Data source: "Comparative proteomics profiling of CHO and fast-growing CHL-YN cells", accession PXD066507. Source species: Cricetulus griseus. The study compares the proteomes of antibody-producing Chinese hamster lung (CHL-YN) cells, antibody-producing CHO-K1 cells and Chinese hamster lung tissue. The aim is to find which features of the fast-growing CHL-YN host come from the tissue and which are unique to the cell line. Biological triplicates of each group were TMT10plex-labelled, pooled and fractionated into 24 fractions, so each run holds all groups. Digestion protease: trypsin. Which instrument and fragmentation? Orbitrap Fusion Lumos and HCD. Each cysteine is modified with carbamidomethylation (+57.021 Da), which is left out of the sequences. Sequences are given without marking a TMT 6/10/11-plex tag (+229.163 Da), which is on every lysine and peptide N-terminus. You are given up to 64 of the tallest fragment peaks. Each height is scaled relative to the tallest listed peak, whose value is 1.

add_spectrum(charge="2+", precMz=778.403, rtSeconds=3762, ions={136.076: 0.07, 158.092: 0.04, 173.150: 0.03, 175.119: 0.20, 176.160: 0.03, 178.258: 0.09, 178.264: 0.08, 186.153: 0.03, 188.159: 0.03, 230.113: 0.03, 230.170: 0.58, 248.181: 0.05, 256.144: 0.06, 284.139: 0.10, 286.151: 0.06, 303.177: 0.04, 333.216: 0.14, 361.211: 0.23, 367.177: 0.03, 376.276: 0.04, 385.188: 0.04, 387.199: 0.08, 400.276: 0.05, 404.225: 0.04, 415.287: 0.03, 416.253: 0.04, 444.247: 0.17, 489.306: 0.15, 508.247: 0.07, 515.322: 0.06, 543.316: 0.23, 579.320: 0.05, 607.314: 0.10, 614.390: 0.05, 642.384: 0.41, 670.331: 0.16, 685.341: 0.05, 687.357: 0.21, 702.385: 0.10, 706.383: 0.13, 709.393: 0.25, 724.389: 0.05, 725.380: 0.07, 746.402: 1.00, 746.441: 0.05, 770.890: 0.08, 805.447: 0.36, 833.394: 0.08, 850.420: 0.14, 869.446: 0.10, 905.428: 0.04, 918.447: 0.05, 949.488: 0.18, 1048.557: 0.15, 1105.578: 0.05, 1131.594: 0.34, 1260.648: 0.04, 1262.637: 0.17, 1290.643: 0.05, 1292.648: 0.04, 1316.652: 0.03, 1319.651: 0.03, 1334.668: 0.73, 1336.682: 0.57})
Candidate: MM[Oxidation]VVYPWTQR
ID confidence: confident
Mods: oxidation on M2
Elemental formula: C68[13C]4H111N16[15N]O17S2
Explained intensity: 62%
Precursor neutral mass: 1554.791 Da
Peaks accounted for: p-CH4SO++ (746.402), cleaved tag (230.170), b(4)-CH4SO (642.384), b(5)-CH4SO (805.447), y(9)-CH4SO (1131.594), b(3)-CH4SO (543.316), b(1) (361.211), y(5) (687.357), y(1) (175.119), y(7) (949.488), b(2)-CH4SO (444.247), y(5)-NH3 (670.331), y(8) (1048.557), y(6) (850.420), a(1) (333.216), b(4) (706.383), b(5) (869.446), b(3) (607.314), y(6)-NH3 (833.394), y(3)-NH3 (387.199), Imm-Y (136.076), b(2) (508.247), y(2)-NH3 (286.151), a(3) (579.320), y(2) (303.177), internal PWT (385.188), y(3) (404.225), y(1)-NH3 (158.092), internal PWT-H2O (367.177)